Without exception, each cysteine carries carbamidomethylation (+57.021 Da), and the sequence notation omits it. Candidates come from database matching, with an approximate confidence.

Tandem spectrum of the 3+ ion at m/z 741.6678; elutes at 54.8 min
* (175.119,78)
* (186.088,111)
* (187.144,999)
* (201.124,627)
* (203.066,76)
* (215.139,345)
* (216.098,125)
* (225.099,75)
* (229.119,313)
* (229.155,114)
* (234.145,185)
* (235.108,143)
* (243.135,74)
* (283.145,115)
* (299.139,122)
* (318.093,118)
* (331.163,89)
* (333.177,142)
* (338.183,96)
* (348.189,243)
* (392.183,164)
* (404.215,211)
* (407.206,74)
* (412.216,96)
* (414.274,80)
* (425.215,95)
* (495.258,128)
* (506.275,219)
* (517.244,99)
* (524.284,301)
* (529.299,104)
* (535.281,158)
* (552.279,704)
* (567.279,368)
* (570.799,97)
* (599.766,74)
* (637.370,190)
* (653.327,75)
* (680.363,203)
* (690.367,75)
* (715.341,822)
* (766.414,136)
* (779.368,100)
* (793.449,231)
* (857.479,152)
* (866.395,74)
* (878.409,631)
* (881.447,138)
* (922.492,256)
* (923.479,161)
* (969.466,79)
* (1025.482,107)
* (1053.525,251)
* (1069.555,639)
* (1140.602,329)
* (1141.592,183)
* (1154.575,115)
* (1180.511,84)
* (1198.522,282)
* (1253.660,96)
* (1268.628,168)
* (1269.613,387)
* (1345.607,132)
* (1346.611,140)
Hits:
1. ISHSVLEDSDDFYYGFNSK [confident]
Formula: C100H139N23O35
Calculated monoisotopic mass: 2221.9804 Da
Intensity explained: 42%
Backbone bonds with an ion: 14 of 18
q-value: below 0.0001
Measured neutral mass: 2221.982 Da
Order taken from the database: I1-S2, S9-D11, S18-K19
Fragment annotation: y6 (715.341), y5 (552.279), y7 (878.409), b2 (201.124), b5 (524.284), b11 (1198.522), y3 (348.189), b5-H2O (506.275), b6 (637.370), y2 (234.145), b12 M+1 (1346.611), b8 (881.447), b7 (766.414), b12 (1345.607), y4 (495.258), internal DSD (318.093), y8 (1025.482), b3 (338.183), b4 (425.215), y3-NH3 (331.163), b11-H2O (1180.511), b4-H2O (407.206), b11²⁺ (599.766)

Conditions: The runs appear to be proteomic (1 µg total) injections of what may be sand samples, possibly extracted with acetic acid. They fall into two groups (e1 and e2) with three runs each. Cleaved with trypsin. The fragmentation method was HCD.